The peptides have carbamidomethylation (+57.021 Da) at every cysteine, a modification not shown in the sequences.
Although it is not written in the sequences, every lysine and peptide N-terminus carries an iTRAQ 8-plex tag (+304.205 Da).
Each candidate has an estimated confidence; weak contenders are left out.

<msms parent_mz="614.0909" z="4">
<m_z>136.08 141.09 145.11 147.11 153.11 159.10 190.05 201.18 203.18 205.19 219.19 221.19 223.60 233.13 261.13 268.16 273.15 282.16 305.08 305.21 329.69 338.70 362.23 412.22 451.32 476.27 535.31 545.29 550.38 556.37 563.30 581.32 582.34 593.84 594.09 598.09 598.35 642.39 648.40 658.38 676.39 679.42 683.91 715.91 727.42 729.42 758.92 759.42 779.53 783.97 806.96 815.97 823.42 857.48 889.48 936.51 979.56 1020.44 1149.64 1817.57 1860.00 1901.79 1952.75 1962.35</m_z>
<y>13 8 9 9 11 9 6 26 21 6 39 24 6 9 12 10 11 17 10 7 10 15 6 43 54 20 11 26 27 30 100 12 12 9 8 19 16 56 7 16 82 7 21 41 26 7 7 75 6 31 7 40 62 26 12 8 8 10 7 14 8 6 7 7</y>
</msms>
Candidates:
* GNSLM[+15.9949]LSM[+15.9949]GDKEVK	secure, 99%
PTMs: oxidation on M5 and oxidation on M8; Molecular formula: C83[13C]21H181N26[15N]3O33S2; Calculated monoisotopic mass: 2452.3434 Da; Explained intensity: 66%
Peak assignments: y1 (451.32), y2 (550.38), y3 (679.42), y4++ (556.37), y6++ (642.39), y7++ (715.91), y8++ (759.42), y9++ (815.97), y10++ (889.48), b1 (362.23), b2 (476.27), b3 (563.30), b4 (676.39), b5 (823.42), b6 (936.51), y7-CH4SO++ (683.91), y8-CH4SO++ (727.42), y9-CH4SO++ (783.97), y9-H2O++ (806.96), y10-CH4SO++ (857.48), b3-H2O (545.29), b4-H2O (658.38), a3 (535.31), a4 (648.40), parent-CH4SO++++ (598.09), LM[+15.9949]-CO internal (233.13), LM[+15.9949] internal (261.13), cleaved tag (305.21), parent-CH4SO++++ 13C (598.35)

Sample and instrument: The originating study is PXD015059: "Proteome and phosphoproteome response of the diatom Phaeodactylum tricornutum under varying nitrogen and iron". Organism(s): Phaeodactylum tricornutum. Sample details: material: cells; fraction: fraction 3. Instrument = LTQ Orbitrap Velos.